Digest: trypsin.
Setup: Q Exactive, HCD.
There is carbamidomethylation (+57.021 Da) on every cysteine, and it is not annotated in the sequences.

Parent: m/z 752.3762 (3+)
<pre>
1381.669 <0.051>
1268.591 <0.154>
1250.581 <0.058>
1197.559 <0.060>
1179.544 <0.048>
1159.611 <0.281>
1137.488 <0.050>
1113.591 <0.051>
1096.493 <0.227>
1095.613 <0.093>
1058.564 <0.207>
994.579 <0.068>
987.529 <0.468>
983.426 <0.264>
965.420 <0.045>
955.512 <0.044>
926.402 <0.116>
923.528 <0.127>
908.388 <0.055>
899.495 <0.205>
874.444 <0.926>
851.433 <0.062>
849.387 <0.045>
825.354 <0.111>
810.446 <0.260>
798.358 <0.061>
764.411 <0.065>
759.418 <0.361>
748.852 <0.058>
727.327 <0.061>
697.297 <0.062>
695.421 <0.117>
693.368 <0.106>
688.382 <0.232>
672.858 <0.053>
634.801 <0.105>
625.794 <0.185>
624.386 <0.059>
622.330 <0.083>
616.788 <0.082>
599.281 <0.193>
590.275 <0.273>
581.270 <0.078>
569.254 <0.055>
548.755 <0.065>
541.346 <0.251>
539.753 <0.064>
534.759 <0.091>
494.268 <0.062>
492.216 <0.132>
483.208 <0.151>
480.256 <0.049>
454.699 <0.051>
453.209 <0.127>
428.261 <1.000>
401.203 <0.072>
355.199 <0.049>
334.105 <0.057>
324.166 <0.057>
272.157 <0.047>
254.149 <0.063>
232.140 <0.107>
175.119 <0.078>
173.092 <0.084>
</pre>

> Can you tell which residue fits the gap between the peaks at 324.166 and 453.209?
Delta = 129.043; match: glutamate (E) (residue mass 129.043).

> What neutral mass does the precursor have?
With 1.00728 as the proton mass, (m/z − 1.00728) × 3 = 2254.107 Da.

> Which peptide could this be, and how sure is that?
SVHEPM(ox)QTGITAIDAM(ox)IPVGR (0.99)

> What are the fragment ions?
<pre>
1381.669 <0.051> b(13)+
1268.591 <0.154> b(12)+
1250.581 <0.058> b(12)-H2O+
1197.559 <0.060> b(11)+
1179.544 <0.048> b(11)-H2O+
1159.611 <0.281> y(11)+
1137.488 <0.050> unknown
1113.591 <0.051> unknown
1096.493 <0.227> unknown
1095.613 <0.093> y(11)-CH4SO+
1058.564 <0.207> y(10)+
994.579 <0.068> unknown
987.529 <0.468> y(9)+
983.426 <0.264> b(9)+
965.420 <0.045> b(9)-H2O+
955.512 <0.044> unknown
926.402 <0.116> b(8)+
923.528 <0.127> y(9)-CH4SO+
908.388 <0.055> b(8)-H2O+
899.495 <0.205> unknown
874.444 <0.926> y(8)+
851.433 <0.062> unknown
849.387 <0.045> unknown
825.354 <0.111> b(7)+
810.446 <0.260> y(8)-CH4SO+
798.358 <0.061> unknown
764.411 <0.065> unknown
759.418 <0.361> y(7)+
748.852 <0.058> b(14)++
727.327 <0.061> unknown
697.297 <0.062> b(6)+
695.421 <0.117> y(7)-CH4SO+
693.368 <0.106> unknown
688.382 <0.232> y(6)+
672.858 <0.053> unknown
634.801 <0.105> b(12)++
625.794 <0.185> b(12)-H2O++
624.386 <0.059> y(6)-CH4SO+
622.330 <0.083> unknown
616.788 <0.082> unknown
599.281 <0.193> b(11)++
590.275 <0.273> b(11)-H2O++
581.270 <0.078> unknown
569.254 <0.055> unknown
548.755 <0.065> b(10)++
541.346 <0.251> y(5)+
539.753 <0.064> b(10)-H2O++
534.759 <0.091> unknown
494.268 <0.062> y(9)++
492.216 <0.132> b(9)++
483.208 <0.151> b(9)-H2O++
480.256 <0.049> unknown
454.699 <0.051> b(8)-H2O++
453.209 <0.127> b(4)+
428.261 <1.000> y(4)+
401.203 <0.072> int. TAID
355.199 <0.049> unknown
334.105 <0.057> int. DAM(ox)
324.166 <0.057> b(3)+
272.157 <0.047> unknown
254.149 <0.063> int. PVG
232.140 <0.107> y(2)+
175.119 <0.078> y(1)+
173.092 <0.084> int. TA
</pre>

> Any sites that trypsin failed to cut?
None.